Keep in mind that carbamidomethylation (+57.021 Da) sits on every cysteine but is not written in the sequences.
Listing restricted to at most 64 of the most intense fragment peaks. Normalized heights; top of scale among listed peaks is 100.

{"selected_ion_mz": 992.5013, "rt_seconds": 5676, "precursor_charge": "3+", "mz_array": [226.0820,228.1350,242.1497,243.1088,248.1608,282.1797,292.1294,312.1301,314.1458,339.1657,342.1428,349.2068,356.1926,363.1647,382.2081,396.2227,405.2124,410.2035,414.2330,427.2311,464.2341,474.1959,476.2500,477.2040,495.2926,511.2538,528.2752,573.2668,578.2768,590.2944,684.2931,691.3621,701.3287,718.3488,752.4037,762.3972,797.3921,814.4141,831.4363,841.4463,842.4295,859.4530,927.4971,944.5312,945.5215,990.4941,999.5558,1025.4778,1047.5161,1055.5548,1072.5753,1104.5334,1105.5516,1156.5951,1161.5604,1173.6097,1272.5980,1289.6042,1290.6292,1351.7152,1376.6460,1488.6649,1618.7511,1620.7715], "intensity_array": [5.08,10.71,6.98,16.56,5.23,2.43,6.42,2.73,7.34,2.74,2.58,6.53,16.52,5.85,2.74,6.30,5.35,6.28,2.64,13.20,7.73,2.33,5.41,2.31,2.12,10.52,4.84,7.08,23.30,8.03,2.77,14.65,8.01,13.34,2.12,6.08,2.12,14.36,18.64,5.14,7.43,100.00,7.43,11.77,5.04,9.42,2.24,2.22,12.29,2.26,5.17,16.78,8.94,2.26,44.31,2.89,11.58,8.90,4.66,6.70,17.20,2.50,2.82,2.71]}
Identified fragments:
248.1608 y(2) +TK
349.2068 y(3) +T
464.2341 y(4) +D
578.2768 y(5) +N
691.3621 y(6) +L
762.3972 y(7) +A
859.4530 y(8) +P
990.4941 y(9) +M
1047.5161 y(10) +G
1104.5334 y(11) +G
1161.5604 y(12) +G
1289.6042 y(13) +Q
1376.6460 y(14) +S
1618.7511 y(16) +NQ
228.1350 b(2) +LN
356.1926 b(3) +Q
427.2311 b(4) +A
590.2944 b(5) +Y
718.3488 b(6) +Q
831.4363 b(7) +I
944.5312 b(8) +I
1072.5753 b(9) +Q
1173.6097 b(10) +T
841.4463 y(8)-H2O
842.4295 y(8)-NH3
1272.5980 y(13)-NH3
339.1657 b(3)-NH3
410.2035 b(4)-NH3
573.2668 b(5)-NH3
701.3287 b(6)-NH3
814.4141 b(7)-NH3
927.4971 b(8)-NH3
1055.5548 b(9)-NH3
1156.5951 b(10)-NH3
242.1497 int(QI)
243.1088 int(NQ)
282.1797 int(PAL)
292.1294 int(YQ)
314.1458 int(NQA)
363.1647 int(QAY)
396.2227 int(PALN)
405.2124 int(YQI)
414.2330 int(IQTA)
476.2500 int(AYQI)
477.2040 int(NQAY)
511.2538 int(PALND)
945.5215 b(8) 13C
1105.5516 y(11) 13C
1290.6292 y(13) 13C
Best hit: LNQAYQIIQTALNQSQGGGMPALNDTTK (99%)
Mods: none
Formula: C126H207N37O44S
Precursor error: +0.1 ppm
Intensity explained: 92%
Precursor neutral mass: 2974.482 Da
Order not fixed by the main ion series: L1-N2, A11-L12, N13-Q14, T27-K28

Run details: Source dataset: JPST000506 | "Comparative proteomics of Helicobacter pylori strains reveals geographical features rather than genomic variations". The sample: organism: Helicobacter pylori. Proteins were proteolysed with trypsin.